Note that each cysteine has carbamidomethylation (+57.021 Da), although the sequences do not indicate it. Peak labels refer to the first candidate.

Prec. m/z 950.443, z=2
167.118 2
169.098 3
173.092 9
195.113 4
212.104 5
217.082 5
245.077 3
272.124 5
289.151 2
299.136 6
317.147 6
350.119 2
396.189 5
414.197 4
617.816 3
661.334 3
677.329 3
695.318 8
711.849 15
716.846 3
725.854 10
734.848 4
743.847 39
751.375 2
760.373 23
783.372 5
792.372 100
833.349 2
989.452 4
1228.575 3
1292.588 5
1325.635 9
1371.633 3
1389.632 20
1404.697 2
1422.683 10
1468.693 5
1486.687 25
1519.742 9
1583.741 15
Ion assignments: y3 350.119 | y8 833.349 | y9 989.452 | y12 1292.588 | y13 1389.632 | y13^2 695.318 | y14 1486.687 | y14^2 743.847 | y15 1583.741 | y15^2 792.372 | b2 173.092 | b4 317.147 | b5 414.197 | y2-H2O 245.077 | y12-CH4SO 1228.575 | y13-CH4SO 1325.635 | y13-H2O 1371.633 | y14-CH4SO 1422.683 | y14-H2O 1468.693 | y14-CH4SO^2 711.849 | y14-H2O^2 734.848 | y15-CH4SO 1519.742 | y15-CH4SO^2 760.373 | y15-H2O^2 783.372 | b3-H2O 212.104 | b4-H2O 299.136 | b5-H2O 396.189 | a4 289.151 | internal PP-CO 167.118 | internal PP 195.113 | internal SE 217.082
Peptide matches:
1. ATGSPPPGM[+15.9949]VRPEVSASED	0.90
Cleavages seen: 8 of 18 | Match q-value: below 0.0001 | Source protein: DUF4235 domain-containing protein (FRAAL2079, Q0RP07) | Taxon: Frankia alni | Neutral mass: 1898.871 Da | Stretches of unproven order: A1-T2, G3-S4, G8-V10, P12-A16, S17-D19

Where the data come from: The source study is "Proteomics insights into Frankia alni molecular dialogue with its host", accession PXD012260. Taxonomy: Frankia alni ACN14a. Sample conditions: strain: ACN14a. Peptides were produced with trypsin as the protease. Acquisition was done on Q Exactive.